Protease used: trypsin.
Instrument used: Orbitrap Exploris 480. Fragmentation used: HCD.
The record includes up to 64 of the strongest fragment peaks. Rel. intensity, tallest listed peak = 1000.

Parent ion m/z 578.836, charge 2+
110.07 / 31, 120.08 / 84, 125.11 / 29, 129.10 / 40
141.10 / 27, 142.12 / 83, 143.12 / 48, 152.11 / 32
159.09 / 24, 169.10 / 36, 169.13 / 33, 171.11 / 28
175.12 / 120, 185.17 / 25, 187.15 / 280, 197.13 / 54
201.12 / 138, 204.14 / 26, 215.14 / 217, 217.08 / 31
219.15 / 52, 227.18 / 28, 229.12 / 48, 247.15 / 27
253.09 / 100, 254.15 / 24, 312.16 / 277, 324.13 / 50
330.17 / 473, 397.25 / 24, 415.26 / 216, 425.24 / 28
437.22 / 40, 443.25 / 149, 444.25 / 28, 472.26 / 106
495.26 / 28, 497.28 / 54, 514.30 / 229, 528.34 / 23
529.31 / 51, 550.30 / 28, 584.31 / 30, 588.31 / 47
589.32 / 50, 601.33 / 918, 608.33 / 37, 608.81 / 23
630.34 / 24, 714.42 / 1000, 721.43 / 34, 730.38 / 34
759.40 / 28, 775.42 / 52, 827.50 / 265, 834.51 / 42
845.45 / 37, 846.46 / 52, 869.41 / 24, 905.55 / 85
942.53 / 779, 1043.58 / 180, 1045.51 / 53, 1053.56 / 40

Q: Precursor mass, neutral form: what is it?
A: The m/z less the proton mass (1.00728), all multiplied by 2, is 1155.657 Da.

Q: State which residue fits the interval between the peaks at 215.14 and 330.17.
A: gap=115.03; residue=aspartate (D); residue mass=115.03

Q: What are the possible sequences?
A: LTDIISPIER
Certainty: confident, 99%
Alternatives: none in contention

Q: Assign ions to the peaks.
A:
- 714.42: y6
- 601.33: y5
- 942.53: y8
- 330.17: b3
- 187.15: a2
- 312.16: b3-18
- 827.50: y7
- 514.30: y4
- 215.14: b2
- 415.26: a4
- 1043.58: y9
- 443.25: b4
- 201.12: internal IS
- 175.12: y1
- 197.13: b2-18
- 497.28: y4-17
- 229.12: internal DI
- 217.08: internal TD
- 584.31: y5-17
- 227.18: internal II
- 425.24: b4-18
Apparently also in the isolation window: DHALLISGFGK (2+, m/z 579.32): y2 204.14, b2 253.09, b3 324.13, b4 437.22, y5 495.26, b5 550.30, y7 721.43, y8 834.51, y9 905.55